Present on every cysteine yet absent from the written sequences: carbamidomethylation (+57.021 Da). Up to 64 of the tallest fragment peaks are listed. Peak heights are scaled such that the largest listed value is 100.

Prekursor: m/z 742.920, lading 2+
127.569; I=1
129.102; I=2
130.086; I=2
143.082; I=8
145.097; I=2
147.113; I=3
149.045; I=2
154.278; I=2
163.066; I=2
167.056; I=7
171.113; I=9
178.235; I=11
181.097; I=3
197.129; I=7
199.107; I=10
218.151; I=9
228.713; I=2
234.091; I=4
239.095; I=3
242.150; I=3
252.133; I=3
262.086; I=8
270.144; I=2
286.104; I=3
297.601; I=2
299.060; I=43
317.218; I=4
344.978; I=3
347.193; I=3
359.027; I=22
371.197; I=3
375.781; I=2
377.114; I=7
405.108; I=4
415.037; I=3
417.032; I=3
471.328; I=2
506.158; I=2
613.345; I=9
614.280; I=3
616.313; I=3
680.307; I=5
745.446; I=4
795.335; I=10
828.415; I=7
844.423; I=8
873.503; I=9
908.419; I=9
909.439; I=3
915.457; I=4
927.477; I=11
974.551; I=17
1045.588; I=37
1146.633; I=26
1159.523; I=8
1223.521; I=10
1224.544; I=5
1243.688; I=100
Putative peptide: AAVPTATQDTLVVAK (near certain)
Modified residues: none; Chemical formula: C65H113N17O22; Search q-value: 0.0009; Protein match: Inter-alpha-trypsin inhibitor heavy chain H4-like isoform X1 (LOC113492781, A0A7E5VDC6); Neutral mass: 1483.825 Da; Specificity: one end was not made by the enzyme; Stretches of unproven order: D9-V12
Assignments:
127.569; I=1 ?
129.102; I=2 y1-18
130.086; I=2 y1-17
143.082; I=8 b2
145.097; I=2 ?
147.113; I=3 y1
149.045; I=2 ?
154.278; I=2 ?
163.066; I=2 ?
167.056; I=7 ?
171.113; I=9 int(AV)
178.235; I=11 ?
181.097; I=3 int(PT-18)
197.129; I=7 int(VP)
199.107; I=10 int(PT)
218.151; I=9 y2
228.713; I=2 ?
234.091; I=4 ?
239.095; I=3 ?
242.150; I=3 b3
252.133; I=3 int(PTA-18)
262.086; I=8 ?
270.144; I=2 int(PTA)
286.104; I=3 ?
297.601; I=2 ?
299.060; I=43 ?
317.218; I=4 y3
344.978; I=3 ?
347.193; I=3 ?
359.027; I=22 ?
371.197; I=3 ?
375.781; I=2 ?
377.114; I=7 ?
405.108; I=4 ?
415.037; I=3 ?
417.032; I=3 ?
471.328; I=2 ?
506.158; I=2 ?
613.345; I=9 y12-18(2+)
614.280; I=3 int(PTATQD)
616.313; I=3 ?
680.307; I=5 ?
745.446; I=4 y7
795.335; I=10 ?
828.415; I=7 ?
844.423; I=8 ?
873.503; I=9 y8
908.419; I=9 ?
909.439; I=3 ?
915.457; I=4 ?
927.477; I=11 ?
974.551; I=17 y9
1045.588; I=37 y10
1146.633; I=26 y11
1159.523; I=8 ?
1223.521; I=10 ?
1224.544; I=5 ?
1243.688; I=100 y12

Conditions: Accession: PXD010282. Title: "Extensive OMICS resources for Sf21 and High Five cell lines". The study covers Spodoptera frugiperda and Trichoplusia ni. Experimental condition: strain: High Five; material: cells; extract: tryptic peptides, high pH reversed-phase prefractionated; method: MaxQuant Andromeda peak list, HCD FTMS. The digest was prepared with trypsin. These are deconvoluted peaks, so an ion of higher charge, the precursor included, can appear at its 1+ m/z.